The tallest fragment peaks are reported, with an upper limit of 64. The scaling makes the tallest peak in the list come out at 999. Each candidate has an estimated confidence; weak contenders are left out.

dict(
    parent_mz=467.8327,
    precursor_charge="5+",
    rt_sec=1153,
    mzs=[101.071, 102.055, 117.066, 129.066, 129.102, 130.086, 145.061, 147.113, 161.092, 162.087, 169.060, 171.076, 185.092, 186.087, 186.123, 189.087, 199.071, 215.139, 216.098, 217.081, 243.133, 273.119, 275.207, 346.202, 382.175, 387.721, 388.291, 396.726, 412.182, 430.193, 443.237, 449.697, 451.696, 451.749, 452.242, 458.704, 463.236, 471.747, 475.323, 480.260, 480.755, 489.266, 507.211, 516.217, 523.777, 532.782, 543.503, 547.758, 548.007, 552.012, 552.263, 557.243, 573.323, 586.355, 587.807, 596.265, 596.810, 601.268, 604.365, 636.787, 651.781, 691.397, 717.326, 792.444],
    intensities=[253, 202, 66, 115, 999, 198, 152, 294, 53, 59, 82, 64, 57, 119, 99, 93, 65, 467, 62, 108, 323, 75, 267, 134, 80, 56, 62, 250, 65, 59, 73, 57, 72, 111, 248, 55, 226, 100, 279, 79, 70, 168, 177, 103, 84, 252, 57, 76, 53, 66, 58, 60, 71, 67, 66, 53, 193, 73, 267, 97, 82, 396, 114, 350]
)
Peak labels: 101.071 -> immonium Q, 102.055 -> immonium E, 117.066 -> SG-CO internal, 129.066 -> GA internal, 129.102 -> y1-H2O, 130.086 -> y1-NH3, 145.061 -> SG internal, 147.113 -> y1, 161.092 -> TS-CO internal, 171.076 -> TS-H2O internal, 186.087 -> GQ internal, 186.123 -> GK internal, 189.087 -> TS internal, 199.071 -> SE-H2O internal, 215.139 -> a2, 216.098 -> GAS internal, 217.081 -> SE internal, 243.133 -> b2, 273.119 -> SGQ internal, 275.207 -> y2, 346.202 -> y6^2+, 387.721 -> y7-H2O^2+, 388.291 -> y3, 396.726 -> y7^2+, 430.193 -> EGKD internal, 451.749 -> y8-H2O^2+, 452.242 -> y8-NH3^2+, 475.323 -> y4, 480.260 -> y9-H2O^2+, 480.755 -> y9-NH3^2+, 489.266 -> y9^2+, 523.777 -> y10-H2O^2+, 532.782 -> y10^2+, 586.355 -> y5-H2O, 587.807 -> y12-H2O^2+, 596.810 -> y12^2+, 604.365 -> y5, 691.397 -> y6, 792.444 -> y7
Suggested sequence: IEGKDEKNDNGASGQTSESIKK, secure, 99%
Modifications: none
Elemental formula: C94H159N29O40
Calculated monoisotopic mass: 2334.1299 Da
Share of listed intensity explained: 78%
Protein match: SAFB-like transcription modulator (SLTM, Q9NWH9)
Protein positions: 521-542
Organism: Homo sapiens
Neutral mass: 2334.127 Da

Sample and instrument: The origin of the sample is Homo sapiens. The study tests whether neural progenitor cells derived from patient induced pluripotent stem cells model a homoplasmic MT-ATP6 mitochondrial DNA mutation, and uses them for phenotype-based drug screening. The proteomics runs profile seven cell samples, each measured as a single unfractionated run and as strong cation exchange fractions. The sample: method: strong cation exchange fractionation; extract: strong cation exchange peptide fraction; fraction: SCX fraction 4. Protease for the digest: trypsin. Fragmentation mode: HCD.